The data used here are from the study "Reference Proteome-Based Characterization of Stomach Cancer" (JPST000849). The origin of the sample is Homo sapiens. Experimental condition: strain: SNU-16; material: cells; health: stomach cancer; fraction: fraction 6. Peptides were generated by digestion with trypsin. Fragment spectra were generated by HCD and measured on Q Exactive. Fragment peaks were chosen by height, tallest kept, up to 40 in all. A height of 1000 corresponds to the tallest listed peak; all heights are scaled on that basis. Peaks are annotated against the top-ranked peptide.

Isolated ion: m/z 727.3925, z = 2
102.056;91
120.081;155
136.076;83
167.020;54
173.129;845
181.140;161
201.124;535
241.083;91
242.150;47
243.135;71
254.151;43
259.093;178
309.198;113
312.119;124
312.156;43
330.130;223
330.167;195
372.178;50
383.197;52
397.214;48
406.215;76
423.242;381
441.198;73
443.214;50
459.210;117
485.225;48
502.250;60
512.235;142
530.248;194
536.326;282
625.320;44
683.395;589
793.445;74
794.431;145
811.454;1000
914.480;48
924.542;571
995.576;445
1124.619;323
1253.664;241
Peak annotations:
181.14 → y1
309.20 → y2
423.24 → y3
536.33 → y4
683.40 → y5
811.45 → y6
924.54 → y7
995.58 → y8
1124.62 → y9
1253.66 → y10
201.12 → b2
330.17 → b3
459.21 → b4
530.25 → b5
406.22 → y3-NH3
794.43 → y6-NH3
312.16 → b3-H2O
441.20 → b4-H2O
512.24 → b5-H2O
625.32 → b6-H2O
173.13 → a2
502.25 → a5
241.08 → int EE-H2O
242.15 → int IQ
243.14 → int LE
259.09 → int EE
312.12 → int EEA-H2O
330.13 → int EEA
372.18 → int LEE
443.21 → int LEEA
102.06 → immonium E
120.08 → immonium F
Plausible peptides:
* SLEEAIQFINQR(+6.02) (confidence 99%)
Calculated monoisotopic mass: 1452.7668 Da
Mass error: +2.5 ppm
Protein: Aldehyde dehydrogenase, dimeric NADP-preferring (ALDH3A1, P30838)
Residues: 347-358
Residues the ladder does not order: S1-L2